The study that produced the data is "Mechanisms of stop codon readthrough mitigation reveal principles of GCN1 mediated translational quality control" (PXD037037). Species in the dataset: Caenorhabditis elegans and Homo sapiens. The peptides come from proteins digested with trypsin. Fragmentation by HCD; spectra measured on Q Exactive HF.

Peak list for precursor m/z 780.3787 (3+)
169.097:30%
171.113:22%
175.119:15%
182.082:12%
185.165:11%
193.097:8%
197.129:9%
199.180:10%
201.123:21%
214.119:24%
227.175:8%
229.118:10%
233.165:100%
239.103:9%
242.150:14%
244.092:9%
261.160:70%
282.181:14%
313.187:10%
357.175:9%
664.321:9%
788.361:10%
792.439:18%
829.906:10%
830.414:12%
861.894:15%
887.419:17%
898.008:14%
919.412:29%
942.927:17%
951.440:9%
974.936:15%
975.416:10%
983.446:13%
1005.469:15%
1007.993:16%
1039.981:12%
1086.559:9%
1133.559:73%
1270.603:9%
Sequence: LFLQDFM[+15.9949]TGHPEDAFAAERK, 90%
Chemical formula: C105H155N27O32S; Calculated monoisotopic mass: 2338.1052 Da; Precursor mass error: +3.9 ppm; Share of listed intensity explained: 56%; Bond coverage: 9 of 19; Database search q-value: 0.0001; Protein's organism: Caenorhabditis elegans; Neutral mass: 2338.114 Da
Explained peaks: 792.439 = y7 | 1133.559 = y10 | 1270.603 = y11 | 664.321 = y12^2+ | 788.361 = y14^2+ | 861.894 = y15^2+ | 919.412 = y16^2+ | 983.446 = y17^2+ | 1039.981 = y18^2+ | 261.160 = b2 | 951.440 = y17-CH4SO^2+ | 974.936 = y17-NH3^2+ | 233.165 = a2 | 242.150 = int(LQ) | 244.092 = int(QD) | 357.175 = int(LQD)